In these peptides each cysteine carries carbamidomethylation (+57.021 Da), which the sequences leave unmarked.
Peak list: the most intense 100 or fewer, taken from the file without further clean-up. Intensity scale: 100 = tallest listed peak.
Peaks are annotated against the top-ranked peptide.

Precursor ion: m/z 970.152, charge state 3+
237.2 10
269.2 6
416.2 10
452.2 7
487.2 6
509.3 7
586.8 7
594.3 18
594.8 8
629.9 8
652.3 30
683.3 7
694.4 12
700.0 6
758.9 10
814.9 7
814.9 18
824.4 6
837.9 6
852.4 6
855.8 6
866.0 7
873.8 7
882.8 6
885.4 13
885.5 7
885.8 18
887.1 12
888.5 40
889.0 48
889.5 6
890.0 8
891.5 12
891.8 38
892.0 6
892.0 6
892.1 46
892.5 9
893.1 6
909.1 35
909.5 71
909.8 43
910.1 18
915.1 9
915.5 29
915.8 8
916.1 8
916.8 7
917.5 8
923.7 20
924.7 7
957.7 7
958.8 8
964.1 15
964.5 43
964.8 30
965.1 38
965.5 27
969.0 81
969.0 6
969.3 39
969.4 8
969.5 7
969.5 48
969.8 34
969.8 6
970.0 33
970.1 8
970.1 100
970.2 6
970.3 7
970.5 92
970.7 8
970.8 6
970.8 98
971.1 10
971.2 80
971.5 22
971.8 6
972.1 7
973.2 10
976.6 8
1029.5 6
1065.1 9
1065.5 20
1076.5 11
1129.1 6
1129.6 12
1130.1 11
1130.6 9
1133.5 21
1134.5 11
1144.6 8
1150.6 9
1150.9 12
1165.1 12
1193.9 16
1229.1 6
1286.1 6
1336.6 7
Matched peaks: y2 +AF 237.2; y4 +NT 452.2; y6 +AE 652.3; y10 1076.5; y11 +G 1133.5; b10++ 509.3; b12++ +AV 594.3; b13++ +A 629.9; b14++ +E 694.4; b16++ +QL 814.9; b17++ +F 888.5; b20++ +GPQ 1029.5; b21++ +A 1065.1; b22++ +Q 1129.1; b24++ +AE 1229.1; b25++ +N 1286.1; b26++ +T 1336.6; b26+++ 891.8; b27+++ +A 915.5; parent-H2O+++ 964.5; y11 isotope 1134.5
Candidates:
1. GGTLPKYDGKAVAEQLFGPQAQAENTAF: almost certain, 99%
PTMs: none
Elemental formula: C130H198N34O42
Calculated mass: 2907.4403 Da
Matched intensity: 19%
Bonds covered: 14 of 27
Source protein: Retinaldehyde-binding protein 1 (RLBP1, P12271)
Species: Homo sapiens
Observed mass: 2907.434 Da
Stretches of unproven order: G1-K10, A11-V12, Q15-L16, P19-Q20, A23-E24

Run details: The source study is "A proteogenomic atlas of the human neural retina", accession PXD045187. The sample was sourced from Homo sapiens. Peptides were generated by digestion with chymotrypsin. Instrument used: timsTOF Pro 2. Fragment masses are of low resolution, good to about 0.5 m/z.